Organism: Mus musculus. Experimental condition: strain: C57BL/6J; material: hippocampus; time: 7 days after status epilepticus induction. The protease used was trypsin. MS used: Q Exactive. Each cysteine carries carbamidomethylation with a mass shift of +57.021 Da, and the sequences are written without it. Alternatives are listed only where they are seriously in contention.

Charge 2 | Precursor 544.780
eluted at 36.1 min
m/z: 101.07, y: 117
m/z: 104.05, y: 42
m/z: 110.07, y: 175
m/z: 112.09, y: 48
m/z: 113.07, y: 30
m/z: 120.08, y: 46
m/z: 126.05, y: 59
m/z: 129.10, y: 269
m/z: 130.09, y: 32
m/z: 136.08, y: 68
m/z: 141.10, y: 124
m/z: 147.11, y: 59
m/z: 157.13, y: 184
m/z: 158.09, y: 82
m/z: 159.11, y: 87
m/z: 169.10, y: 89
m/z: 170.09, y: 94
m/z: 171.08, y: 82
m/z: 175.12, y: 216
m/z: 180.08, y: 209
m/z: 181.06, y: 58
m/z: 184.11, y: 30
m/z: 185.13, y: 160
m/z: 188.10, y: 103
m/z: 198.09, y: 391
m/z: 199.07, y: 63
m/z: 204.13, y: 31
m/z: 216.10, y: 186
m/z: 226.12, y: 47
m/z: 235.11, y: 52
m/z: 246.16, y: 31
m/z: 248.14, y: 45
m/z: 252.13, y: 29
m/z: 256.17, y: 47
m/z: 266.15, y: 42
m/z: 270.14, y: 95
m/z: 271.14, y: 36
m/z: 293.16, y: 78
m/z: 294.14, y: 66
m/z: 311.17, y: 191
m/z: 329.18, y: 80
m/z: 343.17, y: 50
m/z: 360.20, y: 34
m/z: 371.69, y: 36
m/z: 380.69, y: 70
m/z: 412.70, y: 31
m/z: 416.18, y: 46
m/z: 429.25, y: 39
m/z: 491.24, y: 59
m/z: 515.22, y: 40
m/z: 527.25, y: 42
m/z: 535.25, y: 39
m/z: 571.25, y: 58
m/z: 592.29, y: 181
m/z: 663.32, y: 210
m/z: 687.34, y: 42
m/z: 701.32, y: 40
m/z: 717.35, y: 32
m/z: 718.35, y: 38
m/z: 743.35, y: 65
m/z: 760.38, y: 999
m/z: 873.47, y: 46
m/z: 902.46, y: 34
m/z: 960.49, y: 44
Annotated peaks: 175.12 [y1] | 246.16 [y2] | 360.20 [y3] | 491.24 [y4] | 592.29 [y5] | 663.32 [y6] | 760.38 [y7] | 380.69 [y7^2+] | 873.47 [y8] | 960.49 [y9] | 216.10 [b2] | 329.18 [b3] | 158.09 [y1-NH3] | 343.17 [y3-NH3] | 743.35 [y7-NH3] | 371.69 [y7-H2O^2+] | 198.09 [b2-H2O] | 199.07 [b2-NH3] | 311.17 [b3-H2O] | 101.07 [a1] | 188.10 [a2] | 141.10 [PA-CO internal] | 169.10 [PA internal] | 252.13 [PAT-H2O internal] | 270.14 [PAT internal] | 104.05 [Imm-M] | 112.09 [Imm-R-NH3]
Call: QSIPATMNAR
Confidence: 0.99
Elemental formula: C44H77N15O15S
Intensity explained: 59%
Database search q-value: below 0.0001
Taxon: Mus musculus